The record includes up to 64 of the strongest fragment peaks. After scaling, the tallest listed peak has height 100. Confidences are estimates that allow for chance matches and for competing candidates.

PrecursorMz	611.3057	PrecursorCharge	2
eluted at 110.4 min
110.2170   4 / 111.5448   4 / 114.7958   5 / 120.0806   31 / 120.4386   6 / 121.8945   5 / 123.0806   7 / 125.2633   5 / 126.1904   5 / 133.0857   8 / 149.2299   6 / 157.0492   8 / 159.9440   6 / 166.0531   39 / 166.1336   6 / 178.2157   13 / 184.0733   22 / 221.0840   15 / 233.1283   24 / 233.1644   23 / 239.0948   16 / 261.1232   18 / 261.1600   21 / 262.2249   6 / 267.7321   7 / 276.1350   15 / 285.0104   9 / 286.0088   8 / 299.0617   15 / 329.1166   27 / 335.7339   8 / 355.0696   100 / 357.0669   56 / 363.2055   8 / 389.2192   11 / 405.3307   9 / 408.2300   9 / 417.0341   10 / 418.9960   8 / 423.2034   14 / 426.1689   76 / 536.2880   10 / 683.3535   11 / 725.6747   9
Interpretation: FLFQFIPYM[+15.9949] - 0.99
Precursor error: +2.3 ppm | Matched intensity: 38% | Backbone bonds with an ion: 7 of 8 | Protein match: Methylsterol monooxygenase 1 (MSMO1, Q15800) | Taxon: Homo sapiens | Order not shown by the fragments: F1-L2
Assigned peaks: 166.0531 is y1; 329.1166 is y2; 426.1689 is y3; 261.1600 is b2; 408.2300 is b3; 536.2880 is b4; 683.3535 is b5; 233.1644 is a2; 389.2192 is internal-LFQ; 423.2034 is internal-FQF; 120.0806 is immonium F

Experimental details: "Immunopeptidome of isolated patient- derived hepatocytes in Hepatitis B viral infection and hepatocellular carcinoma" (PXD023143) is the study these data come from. Source organism: Homo sapiens. The sample: extract: HLA-I bound peptides (immunoprecipitation). Sample preparation did not include digestion with a protease. Tandem mass spectra were obtained on Orbitrap Fusion Lumos by means of HCD fragmentation.